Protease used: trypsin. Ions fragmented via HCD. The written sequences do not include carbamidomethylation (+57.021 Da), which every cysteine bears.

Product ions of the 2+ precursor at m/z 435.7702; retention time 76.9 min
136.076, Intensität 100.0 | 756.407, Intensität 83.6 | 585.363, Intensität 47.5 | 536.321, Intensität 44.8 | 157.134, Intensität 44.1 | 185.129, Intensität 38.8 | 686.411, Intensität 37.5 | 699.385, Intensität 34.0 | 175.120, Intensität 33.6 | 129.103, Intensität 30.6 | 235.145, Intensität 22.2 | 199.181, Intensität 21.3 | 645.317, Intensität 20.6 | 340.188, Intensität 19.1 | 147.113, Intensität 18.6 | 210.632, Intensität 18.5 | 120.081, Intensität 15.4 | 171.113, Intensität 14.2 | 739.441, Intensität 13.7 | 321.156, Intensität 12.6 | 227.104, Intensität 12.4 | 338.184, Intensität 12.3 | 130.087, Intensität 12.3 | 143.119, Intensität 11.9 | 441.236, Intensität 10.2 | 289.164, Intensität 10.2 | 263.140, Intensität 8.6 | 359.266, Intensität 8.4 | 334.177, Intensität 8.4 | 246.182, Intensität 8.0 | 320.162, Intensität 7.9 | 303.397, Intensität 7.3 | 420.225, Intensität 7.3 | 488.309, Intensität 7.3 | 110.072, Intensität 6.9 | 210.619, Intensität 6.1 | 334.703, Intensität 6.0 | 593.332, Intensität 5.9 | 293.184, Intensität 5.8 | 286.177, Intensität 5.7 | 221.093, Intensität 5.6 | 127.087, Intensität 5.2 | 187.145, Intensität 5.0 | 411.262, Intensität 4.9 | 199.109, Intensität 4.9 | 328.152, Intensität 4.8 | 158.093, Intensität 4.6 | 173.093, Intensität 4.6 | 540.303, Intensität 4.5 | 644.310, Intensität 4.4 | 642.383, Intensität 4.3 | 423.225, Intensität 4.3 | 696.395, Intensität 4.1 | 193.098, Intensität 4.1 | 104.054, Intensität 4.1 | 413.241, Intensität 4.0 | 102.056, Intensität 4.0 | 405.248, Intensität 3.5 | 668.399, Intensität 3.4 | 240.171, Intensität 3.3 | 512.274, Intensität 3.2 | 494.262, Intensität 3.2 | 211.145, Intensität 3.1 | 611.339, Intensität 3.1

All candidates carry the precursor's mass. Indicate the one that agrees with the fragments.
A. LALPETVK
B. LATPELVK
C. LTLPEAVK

The answer is B. Matches among the b and y ions: 4 for A, 10 for B and 2 for C.

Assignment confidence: near certain
Ions assigned:
147.113 → y_1
246.182 → y_2
359.266 → y_3
488.309 → y_4
585.363 → y_5
293.184 → y_5++
686.411 → y_6
185.129 → b_2
286.177 → b_3
512.274 → b_5
129.103 → y_1-H2O
130.087 → y_1-NH3
668.399 → y_6-H2O
334.703 → y_6-H2O++
739.441 → y_7-H2O
494.262 → b_5-H2O
157.134 → a_2
328.152 → internal TPE
340.188 → internal PEL
441.236 → internal TPEL
102.056 → Imm-E